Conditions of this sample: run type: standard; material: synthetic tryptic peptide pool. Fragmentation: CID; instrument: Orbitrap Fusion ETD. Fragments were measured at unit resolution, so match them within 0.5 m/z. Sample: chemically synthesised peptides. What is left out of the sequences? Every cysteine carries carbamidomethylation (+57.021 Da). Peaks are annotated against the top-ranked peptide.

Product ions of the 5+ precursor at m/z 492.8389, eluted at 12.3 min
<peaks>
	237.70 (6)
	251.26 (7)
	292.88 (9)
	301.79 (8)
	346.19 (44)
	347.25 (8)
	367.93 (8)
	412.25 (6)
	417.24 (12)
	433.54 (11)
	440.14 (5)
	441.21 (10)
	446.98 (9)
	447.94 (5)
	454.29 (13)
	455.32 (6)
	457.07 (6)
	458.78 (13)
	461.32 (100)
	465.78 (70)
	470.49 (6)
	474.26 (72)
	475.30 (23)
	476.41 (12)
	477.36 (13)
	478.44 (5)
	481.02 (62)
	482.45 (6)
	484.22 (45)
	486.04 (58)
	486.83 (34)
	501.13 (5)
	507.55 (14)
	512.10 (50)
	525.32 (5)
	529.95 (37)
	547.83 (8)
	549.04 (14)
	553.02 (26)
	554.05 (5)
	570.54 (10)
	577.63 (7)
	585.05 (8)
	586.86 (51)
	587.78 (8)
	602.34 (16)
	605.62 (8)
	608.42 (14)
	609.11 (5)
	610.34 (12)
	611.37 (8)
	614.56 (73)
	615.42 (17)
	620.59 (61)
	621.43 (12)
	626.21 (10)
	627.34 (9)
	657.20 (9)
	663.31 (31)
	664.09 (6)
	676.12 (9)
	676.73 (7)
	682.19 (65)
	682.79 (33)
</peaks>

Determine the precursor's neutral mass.
2459.158 Da, found by subtracting 1.00728 from the m/z and multiplying the difference by 5.

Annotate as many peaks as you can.
346.19,y3
417.24,y4
474.26,y5
602.34,y6
553.02,b10^2
586.86,b15^3
620.59,b16^3
663.31,b17^3
682.19,b18^3
475.30,y5 13C

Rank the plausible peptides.
HMVTHKPGTDQHQM(ox)LTQGAGNR, probability 0.90; alternatively HM(ox)VTHKPGTDQHQMLTQGAGNR, probability 0.05
Localization is not certain.

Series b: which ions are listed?
b10, b15, b16, b17 and b18.

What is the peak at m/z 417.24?
You are looking at y4 at m/z 417.24, which corresponds to the last 4 residues (AGNR), charge 1+.

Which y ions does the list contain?
y3, y4, y5 and y6.